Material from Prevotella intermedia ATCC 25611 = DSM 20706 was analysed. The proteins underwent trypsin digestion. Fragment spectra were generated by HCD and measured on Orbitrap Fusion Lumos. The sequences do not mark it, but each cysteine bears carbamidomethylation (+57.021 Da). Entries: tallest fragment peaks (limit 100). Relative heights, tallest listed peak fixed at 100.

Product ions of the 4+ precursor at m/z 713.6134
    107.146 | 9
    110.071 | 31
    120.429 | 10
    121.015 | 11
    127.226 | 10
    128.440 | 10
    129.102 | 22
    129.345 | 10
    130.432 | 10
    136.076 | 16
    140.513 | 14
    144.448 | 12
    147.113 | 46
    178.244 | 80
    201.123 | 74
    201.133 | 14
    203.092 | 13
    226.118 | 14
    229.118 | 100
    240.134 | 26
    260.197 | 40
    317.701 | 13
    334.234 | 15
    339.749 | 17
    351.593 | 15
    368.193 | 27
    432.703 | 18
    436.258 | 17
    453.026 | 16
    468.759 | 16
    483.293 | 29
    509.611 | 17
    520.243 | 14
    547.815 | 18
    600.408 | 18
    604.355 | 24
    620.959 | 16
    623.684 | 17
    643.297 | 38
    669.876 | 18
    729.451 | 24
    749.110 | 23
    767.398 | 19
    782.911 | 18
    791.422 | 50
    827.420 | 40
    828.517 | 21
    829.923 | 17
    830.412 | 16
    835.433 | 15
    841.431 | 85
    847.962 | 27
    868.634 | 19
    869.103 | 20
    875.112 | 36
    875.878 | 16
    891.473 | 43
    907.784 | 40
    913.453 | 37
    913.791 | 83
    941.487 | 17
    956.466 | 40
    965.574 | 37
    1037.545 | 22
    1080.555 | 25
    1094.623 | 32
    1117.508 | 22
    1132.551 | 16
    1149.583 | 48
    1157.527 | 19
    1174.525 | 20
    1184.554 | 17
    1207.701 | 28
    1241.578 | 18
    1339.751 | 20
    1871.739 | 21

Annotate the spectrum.
y1 147.113
y2 260.197
y5 600.408
y6 729.451
y7 828.517
y8 965.574
y8^2 483.293
y9 1094.623
y9^2 547.815
y10 1207.701
y10^2 604.355
y11^2 669.876
y13^2 791.422
y14^2 847.962
y15^2 891.473
y18^2 1080.555
y21^3 841.431
y22^3 875.112
y23^3 913.453
b2 229.118
b10 1157.527
y1-H2O 129.102
y13-NH3^2 782.911
b19-H2O^2 1117.508
b20-H2O^2 1174.525
a2 201.123
PQ internal 226.118
imm H 110.071
imm Y 136.076
y23^3 M+1 913.791

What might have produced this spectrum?
#1 IDTPQHSYQSLNEMLEHVENLLIK (0.99)

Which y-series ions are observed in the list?
y1, y2, y5, y6, y7, y8, y9, y10, y11, y13, y14, y15, y18, y21, y22 and y23.